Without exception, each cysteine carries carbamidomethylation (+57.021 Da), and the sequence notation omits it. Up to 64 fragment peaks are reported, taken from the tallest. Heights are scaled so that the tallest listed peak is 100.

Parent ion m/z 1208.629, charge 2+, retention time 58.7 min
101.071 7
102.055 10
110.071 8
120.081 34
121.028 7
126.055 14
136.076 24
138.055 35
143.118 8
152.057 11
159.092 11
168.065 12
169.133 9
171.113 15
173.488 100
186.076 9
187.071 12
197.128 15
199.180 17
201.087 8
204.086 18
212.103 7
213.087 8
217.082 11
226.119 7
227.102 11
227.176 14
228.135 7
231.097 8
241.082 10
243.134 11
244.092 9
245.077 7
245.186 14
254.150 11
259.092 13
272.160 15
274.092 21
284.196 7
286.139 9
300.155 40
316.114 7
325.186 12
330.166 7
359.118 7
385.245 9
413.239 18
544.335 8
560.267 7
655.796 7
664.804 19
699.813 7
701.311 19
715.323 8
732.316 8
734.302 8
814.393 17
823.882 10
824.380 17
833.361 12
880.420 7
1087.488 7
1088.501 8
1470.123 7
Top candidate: VATAQDDITGDGTTSNVLIIGELL, high, 90%
Chemical formula: C103H174N26O40 | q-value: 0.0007 | Precursor neutral mass: 2415.243 Da | Stretches of unproven order: V1-A2, A4-D7, T9-D11, G12-I19, I20-E22
Fragment annotation:
701.311 b7
413.239 y4-H2O
814.393 b8
272.160 b3
171.113 b2
245.186 y2
227.176 y2-H2O
325.186 b4-H2O
254.150 b3-H2O
102.055 E immonium
143.118 a2
1088.501 b11 isotope
544.335 y5
1087.488 b11
101.071 Q immonium

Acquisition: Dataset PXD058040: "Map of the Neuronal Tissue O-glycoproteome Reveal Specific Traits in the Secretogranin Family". The sample analysed here came from Homo sapiens. Protein digestion was performed with trypsin. MS/MS on Orbitrap Fusion, fragmentation by HCD.